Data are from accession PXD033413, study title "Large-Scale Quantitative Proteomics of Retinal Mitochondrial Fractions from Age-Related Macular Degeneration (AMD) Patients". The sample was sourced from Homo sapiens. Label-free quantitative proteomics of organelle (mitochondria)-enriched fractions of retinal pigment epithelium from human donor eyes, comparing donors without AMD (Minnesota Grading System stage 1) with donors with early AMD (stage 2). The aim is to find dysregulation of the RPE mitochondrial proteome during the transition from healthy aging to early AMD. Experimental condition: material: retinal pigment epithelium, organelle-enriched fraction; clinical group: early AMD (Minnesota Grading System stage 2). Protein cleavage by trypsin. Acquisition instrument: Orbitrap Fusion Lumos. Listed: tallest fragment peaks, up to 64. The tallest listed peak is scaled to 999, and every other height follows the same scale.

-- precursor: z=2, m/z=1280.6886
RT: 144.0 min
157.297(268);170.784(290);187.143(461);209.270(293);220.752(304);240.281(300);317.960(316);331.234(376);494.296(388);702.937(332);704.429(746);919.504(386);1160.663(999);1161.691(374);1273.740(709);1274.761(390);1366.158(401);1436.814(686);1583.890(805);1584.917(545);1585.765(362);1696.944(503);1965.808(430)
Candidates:
1. TLETYQQLFYLLQTNPLYLAK - strong, 90%
Theoretical neutral mass: 2559.3625 Da | Intensity explained: 53% | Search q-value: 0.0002 | Measured neutral mass: 2559.363 Da | Order not fixed by the main ion series: T1-Q7, L12-N15, P16-L17, L19-K21
Explained peaks: a2 (187.143) | y3 (331.234) | y4 (494.296) | y6 (704.429) | y10 (1160.663) | y11 (1273.740) | y12 (1436.814) | y13 (1583.890) | y14 (1696.944)